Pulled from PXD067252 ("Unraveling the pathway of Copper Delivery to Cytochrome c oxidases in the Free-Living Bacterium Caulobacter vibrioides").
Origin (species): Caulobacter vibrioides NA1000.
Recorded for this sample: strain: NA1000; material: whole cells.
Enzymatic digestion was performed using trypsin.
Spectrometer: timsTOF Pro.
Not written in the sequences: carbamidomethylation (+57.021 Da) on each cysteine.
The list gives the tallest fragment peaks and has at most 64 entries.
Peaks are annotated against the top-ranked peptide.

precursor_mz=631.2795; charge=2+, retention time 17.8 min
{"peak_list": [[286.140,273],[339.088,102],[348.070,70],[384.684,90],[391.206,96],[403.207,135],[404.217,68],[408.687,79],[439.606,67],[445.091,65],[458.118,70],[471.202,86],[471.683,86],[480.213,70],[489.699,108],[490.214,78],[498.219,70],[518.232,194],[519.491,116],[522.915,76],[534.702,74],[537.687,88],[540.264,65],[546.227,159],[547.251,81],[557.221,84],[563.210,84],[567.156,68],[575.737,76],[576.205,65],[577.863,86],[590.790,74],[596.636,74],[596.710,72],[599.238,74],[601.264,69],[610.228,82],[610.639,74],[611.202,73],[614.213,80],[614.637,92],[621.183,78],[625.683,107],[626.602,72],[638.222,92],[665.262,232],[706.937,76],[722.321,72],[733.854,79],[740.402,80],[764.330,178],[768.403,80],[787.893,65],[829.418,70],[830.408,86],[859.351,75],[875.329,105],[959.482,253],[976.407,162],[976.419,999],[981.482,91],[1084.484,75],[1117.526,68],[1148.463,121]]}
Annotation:
* 403.207 = y3
* 518.232 = y4
* 665.262 = y5
* 764.330 = y6
* 976.419 = y8
* 546.227 = y9^2
* 1148.463 = y10
* 286.140 = b3
* 498.219 = b5
* 859.351 = b8
* 480.213 = b5-H2O
First choice: IGDPDVM(+15.99)DNNR
Assignment confidence: 99%
Alternative assignments: n/a
Chemical formula: C49H80N16O21S
Mass error: +3.2 ppm
Measured neutral mass: 1260.544 Da